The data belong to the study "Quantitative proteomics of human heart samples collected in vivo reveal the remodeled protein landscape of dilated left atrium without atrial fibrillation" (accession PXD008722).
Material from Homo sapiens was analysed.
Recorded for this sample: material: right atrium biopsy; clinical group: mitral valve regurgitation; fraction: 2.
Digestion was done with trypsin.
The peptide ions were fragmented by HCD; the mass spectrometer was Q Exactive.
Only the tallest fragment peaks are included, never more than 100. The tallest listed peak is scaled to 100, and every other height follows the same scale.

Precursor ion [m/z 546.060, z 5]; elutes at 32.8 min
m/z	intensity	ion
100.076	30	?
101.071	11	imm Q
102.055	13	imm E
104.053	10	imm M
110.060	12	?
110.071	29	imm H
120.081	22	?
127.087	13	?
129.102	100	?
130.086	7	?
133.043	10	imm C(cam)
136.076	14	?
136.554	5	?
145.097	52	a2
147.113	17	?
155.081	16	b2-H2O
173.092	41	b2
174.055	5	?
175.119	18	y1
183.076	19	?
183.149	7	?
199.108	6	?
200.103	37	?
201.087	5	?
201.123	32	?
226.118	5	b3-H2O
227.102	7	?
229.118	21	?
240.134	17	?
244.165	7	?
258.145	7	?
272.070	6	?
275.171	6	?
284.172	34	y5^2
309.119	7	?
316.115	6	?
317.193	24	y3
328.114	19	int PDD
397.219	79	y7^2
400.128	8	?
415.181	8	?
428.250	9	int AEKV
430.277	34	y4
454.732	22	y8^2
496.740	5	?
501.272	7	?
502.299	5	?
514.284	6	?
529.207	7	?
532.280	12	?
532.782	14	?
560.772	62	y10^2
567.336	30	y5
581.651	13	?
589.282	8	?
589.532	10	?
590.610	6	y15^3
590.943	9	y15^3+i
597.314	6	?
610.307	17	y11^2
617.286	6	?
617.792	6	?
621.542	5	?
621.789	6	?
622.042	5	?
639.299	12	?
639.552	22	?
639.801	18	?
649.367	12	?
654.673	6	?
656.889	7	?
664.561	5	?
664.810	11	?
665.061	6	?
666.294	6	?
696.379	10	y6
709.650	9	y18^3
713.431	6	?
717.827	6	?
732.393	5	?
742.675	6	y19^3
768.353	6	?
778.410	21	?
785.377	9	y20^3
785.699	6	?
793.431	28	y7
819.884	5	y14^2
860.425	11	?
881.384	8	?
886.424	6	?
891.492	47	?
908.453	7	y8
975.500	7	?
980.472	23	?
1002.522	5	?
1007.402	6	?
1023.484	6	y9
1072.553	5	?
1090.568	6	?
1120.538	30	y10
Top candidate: ATAEKVNQDMC(+57.02)MKVPDDPEHLAAR (prob. 0.99)
Modifications: carbamidomethylation on C11
Molecular formula: C112H184N34O39S3
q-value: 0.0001
Neutral mass: 2725.264 Da
Probably mixed in: AQLEFNQIK/2 at m/z 545.80, with y1 147.113; b2 200.103; y4 502.299; y5 649.367; y6 778.410; y7 891.492